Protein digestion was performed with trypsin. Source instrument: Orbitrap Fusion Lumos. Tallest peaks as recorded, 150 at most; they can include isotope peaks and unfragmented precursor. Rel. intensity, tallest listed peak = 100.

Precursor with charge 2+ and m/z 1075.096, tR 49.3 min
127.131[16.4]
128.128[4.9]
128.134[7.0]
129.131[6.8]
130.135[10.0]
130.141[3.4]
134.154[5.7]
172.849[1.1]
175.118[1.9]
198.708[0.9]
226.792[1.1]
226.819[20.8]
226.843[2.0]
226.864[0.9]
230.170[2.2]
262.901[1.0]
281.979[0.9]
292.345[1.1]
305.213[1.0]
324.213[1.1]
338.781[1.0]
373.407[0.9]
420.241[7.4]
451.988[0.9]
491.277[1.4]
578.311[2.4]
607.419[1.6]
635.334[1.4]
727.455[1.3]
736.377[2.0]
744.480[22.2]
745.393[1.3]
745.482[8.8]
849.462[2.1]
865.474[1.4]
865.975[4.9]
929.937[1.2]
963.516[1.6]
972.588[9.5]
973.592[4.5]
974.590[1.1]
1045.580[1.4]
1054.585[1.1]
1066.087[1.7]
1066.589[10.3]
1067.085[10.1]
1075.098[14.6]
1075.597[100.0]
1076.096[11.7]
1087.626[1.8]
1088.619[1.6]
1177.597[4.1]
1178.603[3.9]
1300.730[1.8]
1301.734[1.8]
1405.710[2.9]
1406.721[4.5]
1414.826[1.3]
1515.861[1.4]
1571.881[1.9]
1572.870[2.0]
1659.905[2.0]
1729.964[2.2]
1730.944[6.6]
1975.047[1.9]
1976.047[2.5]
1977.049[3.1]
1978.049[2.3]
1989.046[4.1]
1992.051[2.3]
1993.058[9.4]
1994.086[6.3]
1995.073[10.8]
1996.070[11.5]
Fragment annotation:
y1 +R: 175.118
y2 +K[TMTpro]: 607.419
y3 +H: 744.480
y5 +ID: 972.588
y6 +D: 1087.626
y8 +NV: 1300.730
y11 +GTI: 1571.881
y13 +AS: 1729.964
y13²⁺: 865.474
b1 +[TMTpro]-D: 420.241
b2 +A: 491.277
b3 +S: 578.311
b4 +G: 635.334
b5 +T: 736.377
b6 +I: 849.462
b7 +N: 963.516
b9 +VD: 1177.597
b11 +ID: 1405.710
b13 +HK[TMTpro]: 1975.047
y3-NH3: 727.455
p-H2O²⁺: 1066.087
p-NH3²⁺: 1066.589
p²⁺: 1075.098
intact tag: 305.213
reporter ion: 127.131
reporter ion: 128.128
reporter ion: 128.134
reporter ion: 129.131
reporter ion: 130.135
reporter ion: 130.141
reporter ion: 134.154
y3 13C: 745.482
y5 13C: 973.592
y5 13C2: 974.590
p-NH3²⁺ 13C: 1067.085
y6 13C: 1088.619
b9 13C: 1178.603
y8 13C: 1301.734
b11 13C: 1406.721
b13 13C: 1976.047
b13 13C2: 1977.049
b13 13C3: 1978.049
Top hit: [TMTpro]-DASGTINVDIDHK[TMTpro]R (prob. 99%)
Modified residues: a TMTpro tag on the N-terminus and a TMTpro tag on K13; Theoretical neutral mass: 2148.1784 Da; Cleavages seen: 12 of 13; Neutral mass: 2148.177 Da; Residues the ladder does not order: I10-D11